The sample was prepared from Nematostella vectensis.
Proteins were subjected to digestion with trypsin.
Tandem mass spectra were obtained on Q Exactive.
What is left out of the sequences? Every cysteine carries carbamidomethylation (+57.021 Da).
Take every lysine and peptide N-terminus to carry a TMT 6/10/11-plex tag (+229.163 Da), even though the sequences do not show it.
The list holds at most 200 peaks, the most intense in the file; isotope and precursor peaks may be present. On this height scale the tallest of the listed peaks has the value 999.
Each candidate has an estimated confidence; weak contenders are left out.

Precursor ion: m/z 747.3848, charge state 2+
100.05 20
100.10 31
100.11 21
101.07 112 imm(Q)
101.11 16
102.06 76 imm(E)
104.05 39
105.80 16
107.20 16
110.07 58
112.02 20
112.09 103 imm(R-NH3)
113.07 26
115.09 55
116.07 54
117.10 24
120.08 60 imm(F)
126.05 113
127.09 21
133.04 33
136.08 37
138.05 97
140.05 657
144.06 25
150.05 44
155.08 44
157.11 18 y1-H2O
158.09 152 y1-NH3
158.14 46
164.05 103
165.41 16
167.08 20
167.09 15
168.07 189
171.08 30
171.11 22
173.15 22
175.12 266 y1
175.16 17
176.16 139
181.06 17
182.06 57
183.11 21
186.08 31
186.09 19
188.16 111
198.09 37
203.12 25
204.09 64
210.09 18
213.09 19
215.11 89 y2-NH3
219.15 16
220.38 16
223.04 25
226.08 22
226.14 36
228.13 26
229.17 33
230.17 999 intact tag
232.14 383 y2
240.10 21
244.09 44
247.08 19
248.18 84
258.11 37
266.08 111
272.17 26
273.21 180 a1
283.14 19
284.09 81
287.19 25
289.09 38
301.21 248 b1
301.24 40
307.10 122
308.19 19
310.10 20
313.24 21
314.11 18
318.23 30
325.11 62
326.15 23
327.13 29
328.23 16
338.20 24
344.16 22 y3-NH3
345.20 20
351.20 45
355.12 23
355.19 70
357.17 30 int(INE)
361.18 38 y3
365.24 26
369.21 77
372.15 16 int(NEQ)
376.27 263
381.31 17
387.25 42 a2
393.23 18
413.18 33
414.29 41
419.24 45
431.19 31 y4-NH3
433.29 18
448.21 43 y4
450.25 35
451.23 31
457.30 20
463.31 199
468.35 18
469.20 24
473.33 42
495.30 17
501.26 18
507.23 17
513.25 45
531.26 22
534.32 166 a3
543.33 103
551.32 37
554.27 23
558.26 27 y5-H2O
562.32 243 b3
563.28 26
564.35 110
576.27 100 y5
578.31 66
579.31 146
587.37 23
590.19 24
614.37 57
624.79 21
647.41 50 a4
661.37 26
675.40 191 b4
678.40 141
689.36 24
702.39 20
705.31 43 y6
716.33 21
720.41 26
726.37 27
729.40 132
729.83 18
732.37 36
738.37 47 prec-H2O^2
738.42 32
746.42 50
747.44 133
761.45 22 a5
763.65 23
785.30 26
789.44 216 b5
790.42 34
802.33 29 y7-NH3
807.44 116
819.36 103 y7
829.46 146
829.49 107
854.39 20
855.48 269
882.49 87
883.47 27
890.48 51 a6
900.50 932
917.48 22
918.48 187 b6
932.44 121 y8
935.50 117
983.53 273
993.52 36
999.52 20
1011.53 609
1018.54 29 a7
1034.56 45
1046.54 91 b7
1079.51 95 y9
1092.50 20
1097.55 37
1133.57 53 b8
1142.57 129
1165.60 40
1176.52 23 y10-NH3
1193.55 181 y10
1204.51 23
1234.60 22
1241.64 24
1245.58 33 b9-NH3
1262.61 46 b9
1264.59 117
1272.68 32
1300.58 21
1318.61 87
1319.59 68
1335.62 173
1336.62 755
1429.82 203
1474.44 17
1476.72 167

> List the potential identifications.
ANFINEQSEGR
Match confidence: 99%
Could also be: -

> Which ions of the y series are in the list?
y1, y2, y3, y4, y5, y6, y7, y8, y9 and y10.

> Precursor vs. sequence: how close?
The deviation from the calculated m/z of 747.3809 is +5.2 ppm.

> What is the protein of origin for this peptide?
ATP-grasp domain-containing protein (NEMVEDRAFT_v1g237717, A7RET6), residues 393 to 403.